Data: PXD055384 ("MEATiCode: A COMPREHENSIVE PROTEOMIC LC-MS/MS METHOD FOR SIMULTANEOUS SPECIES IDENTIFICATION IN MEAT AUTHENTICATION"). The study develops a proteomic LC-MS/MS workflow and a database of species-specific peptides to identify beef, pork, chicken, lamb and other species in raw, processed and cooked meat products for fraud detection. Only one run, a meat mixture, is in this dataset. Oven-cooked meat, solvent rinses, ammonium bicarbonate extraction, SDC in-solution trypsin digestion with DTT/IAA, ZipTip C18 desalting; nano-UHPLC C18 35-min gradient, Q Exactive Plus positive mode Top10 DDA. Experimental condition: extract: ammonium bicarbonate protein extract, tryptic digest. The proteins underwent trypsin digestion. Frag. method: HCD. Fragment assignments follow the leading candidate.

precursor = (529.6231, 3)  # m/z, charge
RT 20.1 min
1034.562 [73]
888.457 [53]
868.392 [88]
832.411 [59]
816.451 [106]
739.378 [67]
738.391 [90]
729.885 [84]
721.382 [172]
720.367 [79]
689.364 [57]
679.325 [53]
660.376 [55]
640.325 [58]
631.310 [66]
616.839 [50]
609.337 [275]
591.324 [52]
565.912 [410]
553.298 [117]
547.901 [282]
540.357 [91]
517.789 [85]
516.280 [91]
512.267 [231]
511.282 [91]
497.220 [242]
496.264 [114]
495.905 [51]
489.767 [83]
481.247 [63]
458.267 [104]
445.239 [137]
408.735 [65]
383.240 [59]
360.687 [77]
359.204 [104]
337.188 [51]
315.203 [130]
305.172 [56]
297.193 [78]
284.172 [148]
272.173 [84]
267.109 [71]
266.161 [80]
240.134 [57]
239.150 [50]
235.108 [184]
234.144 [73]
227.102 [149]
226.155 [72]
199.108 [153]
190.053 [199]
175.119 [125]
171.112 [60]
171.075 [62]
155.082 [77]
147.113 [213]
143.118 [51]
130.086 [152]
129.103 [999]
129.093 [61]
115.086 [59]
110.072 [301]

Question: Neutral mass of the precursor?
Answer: 1585.847 Da, from (m/z − 1.00728) × 3.

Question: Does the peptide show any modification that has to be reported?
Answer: None.

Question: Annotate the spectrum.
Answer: y1 147.113; y2 284.172; y3 383.240; y5 609.337; y5(2+) 305.172; y9 1034.562; y9(2+) 517.789; y11(2+) 616.839; y13(2+) 729.885; b2 226.155; b5 553.298; b7 721.382; b9(2+) 489.767; y1-18 129.103; y1-17 130.086; y2-18 266.161; y5-18 591.324; y6-18 720.367; y6-18(2+) 360.687; b3-18 337.188; b9-17(2+) 481.247; int. PAK 297.193; imm(H) 110.072

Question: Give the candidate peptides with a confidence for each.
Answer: KPEPTPAKEPEVHK (confidence 99%)

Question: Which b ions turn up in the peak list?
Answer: b2, b5, b7 and b9.